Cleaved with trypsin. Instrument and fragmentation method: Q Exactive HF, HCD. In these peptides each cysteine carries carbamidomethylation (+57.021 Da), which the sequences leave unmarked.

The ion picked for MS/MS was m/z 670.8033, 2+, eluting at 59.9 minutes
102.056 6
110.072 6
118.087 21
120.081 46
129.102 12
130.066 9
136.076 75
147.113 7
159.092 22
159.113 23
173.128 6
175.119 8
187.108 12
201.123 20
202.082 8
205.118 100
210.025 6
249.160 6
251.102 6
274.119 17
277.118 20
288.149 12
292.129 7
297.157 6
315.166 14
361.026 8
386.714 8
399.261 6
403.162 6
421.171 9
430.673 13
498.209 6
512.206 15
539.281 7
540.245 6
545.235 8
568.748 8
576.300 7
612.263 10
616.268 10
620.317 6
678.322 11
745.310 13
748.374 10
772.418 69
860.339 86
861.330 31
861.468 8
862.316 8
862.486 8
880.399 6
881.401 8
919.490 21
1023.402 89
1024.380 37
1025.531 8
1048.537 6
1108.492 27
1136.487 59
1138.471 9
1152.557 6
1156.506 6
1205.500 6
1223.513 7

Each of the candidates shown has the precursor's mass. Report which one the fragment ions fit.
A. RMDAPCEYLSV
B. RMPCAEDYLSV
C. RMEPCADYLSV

B, which is RMPCAEDYLSV.

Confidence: 0.99
Peak labels:
* 102.056 = imm. E
* 118.087 = y1
* 136.076 = imm. Y
* 173.128 = internal-LS-CO
* 187.108 = y2-H2O
* 201.123 = internal-LS
* 205.118 = y2
* 288.149 = b2
* 430.673 = b7++
* 512.206 = b8++
* 545.235 = b4
* 568.748 = b9++
* 612.263 = b10++
* 616.268 = b5
* 745.310 = b6
* 860.339 = b7
* 1023.402 = b8
* 1108.492 = a9
* 1136.487 = b9
* 1205.500 = b10-H2O
* 1223.513 = b10